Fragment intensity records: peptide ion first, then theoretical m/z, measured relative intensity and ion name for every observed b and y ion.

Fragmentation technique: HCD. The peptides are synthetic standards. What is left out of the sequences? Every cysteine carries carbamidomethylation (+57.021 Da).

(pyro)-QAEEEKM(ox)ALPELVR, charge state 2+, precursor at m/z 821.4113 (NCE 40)
175.119	49	y1
183.076	14	b2
274.187	7	y2
312.119	32	b3
387.271	21	y3
441.162	14	b4
516.314	6	y4
536.813	3	y9^2
570.204	4	b5
613.367	100	y5
726.451	29	y6
797.488	64	y7
845.335	2	b7
916.372	2	b8
944.523	8	y8
1072.618	2	y9

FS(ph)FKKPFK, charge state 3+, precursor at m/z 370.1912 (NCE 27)
147.113	49	y1
196.121	18	y3^2
260.168	3	y4^2
294.181	30	y2
315.074	2	b2
324.216	14	y5^2
391.234	100	y3
397.750	12	y6^2
481.249	4	y7^2
519.329	51	y4
647.424	18	y5

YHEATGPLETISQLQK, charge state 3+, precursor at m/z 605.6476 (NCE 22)
147.113	15	y1
275.171	7	y2
301.130	5	b2
358.719	6	y6^2
378.669	33	b7^2
388.255	7	y3
409.243	11	y7^2
435.211	13	b8^2
473.764	5	y8^2
499.733	35	b9^2
516.314	11	y4
550.256	36	b10^2
578.832	5	y10^2
602.257	6	b5
603.346	100	y5
606.798	9	b11^2
650.314	7	b12^2
659.278	27	b6
714.344	7	b13^2
716.430	31	y6
756.331	2	b7
770.886	8	b14^2
817.478	44	y7
834.915	17	b15^2
869.415	24	b8
946.520	22	y8
998.458	23	b9
1059.604	5	y9
1099.505	14	b10

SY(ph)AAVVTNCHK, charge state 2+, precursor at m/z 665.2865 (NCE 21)
147.113	4	y1
284.172	2	y2
331.069	19	b2
402.106	26	b3
444.202	5	y3
473.143	48	b4
500.256	13	y9^2
558.245	14	y4
572.212	57	b5
621.771	2	y10^2
659.293	76	y5
671.280	27	b6
758.361	100	y6
772.328	5	b7
857.430	35	y7
928.467	18	y8
999.504	17	y9
1183.460	4	b10

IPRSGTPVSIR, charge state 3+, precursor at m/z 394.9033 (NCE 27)
175.119	11	y1
211.144	2	b2
286.182	35	y5^2
288.203	4	y2
306.677	2	b6^2
355.203	4	b7^2
375.235	57	y3
474.303	26	y4
486.783	4	y9^2
511.299	5	b5
535.309	100	y10^2
571.356	30	y5
612.346	31	b6

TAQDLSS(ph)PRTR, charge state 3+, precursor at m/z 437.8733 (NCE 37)
173.092	32	b2
175.119	100	y1
265.164	88	y4^2
276.167	17	y2
416.178	9	b4
529.320	16	y4

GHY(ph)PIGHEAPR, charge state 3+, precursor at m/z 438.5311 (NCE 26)
175.119	12	y1
195.088	55	b2
272.172	6	y2
305.159	40	y5^2
333.670	26	y6^2
343.209	28	y3
390.212	5	y7^2
421.671	32	b7^2
438.117	38	b3
472.251	62	y4
486.192	11	b8^2
521.711	4	b9^2
535.170	4	b4
560.253	100	y9^2
609.310	5	y5
648.254	16	b5
666.332	27	y6
705.276	26	b6
779.416	4	y7

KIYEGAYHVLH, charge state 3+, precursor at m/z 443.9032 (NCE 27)
156.077	75	y1
242.186	8	b2
253.148	42	y4^2
269.161	25	y2
334.679	20	y5^2
368.229	27	y3
370.198	3	y6^2
398.709	34	y7^2
405.250	2	b3
463.230	22	y8^2
481.740	24	b8^2
505.288	34	y4
531.274	11	b9^2
534.292	2	b4
544.762	100	y9^2
587.816	5	b10^2
591.314	7	b5
601.304	35	y10^2
662.351	15	b6
668.352	15	y5
739.389	5	y6
796.410	35	y7
825.414	9	b7
925.453	22	y8
962.473	1	b8
1088.516	6	y9

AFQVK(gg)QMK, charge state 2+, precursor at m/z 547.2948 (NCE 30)
147.113	35	y1
219.113	42	b2
278.153	16	y2
347.171	45	b3
406.212	22	y3
438.242	13	y6^2
446.240	9	b4
511.776	22	y7^2
648.350	86	y4
688.378	4	b5
747.418	100	y5
875.477	91	y6
947.477	6	b7
1022.545	3	y7

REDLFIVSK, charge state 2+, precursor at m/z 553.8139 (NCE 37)
147.113	27	y1
234.145	62	y2
286.151	2	b2
331.169	1	b5^2
333.213	13	y3
401.178	25	b3
446.297	2	y4
514.262	31	b4
661.330	100	b5
774.414	76	b6
873.483	17	b7
960.515	4	b8

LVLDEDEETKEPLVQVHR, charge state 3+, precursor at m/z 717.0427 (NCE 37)
175.119	21	y1
213.160	39	b2
312.178	11	y2
411.246	9	y3
424.759	5	y7^2
539.305	22	y4
553.327	1	y9^2
603.851	3	y10^2
638.373	17	y5
668.373	2	y11^2
732.894	4	y12^2
751.457	6	y6
790.407	3	y13^2
848.510	100	y7
854.929	5	y14^2
912.442	7	y15^2
968.984	11	y16^2
977.553	34	y8
1018.518	2	y17^2
1105.648	15	y9
1206.695	14	y10
1335.738	5	y11
1464.781	1	y12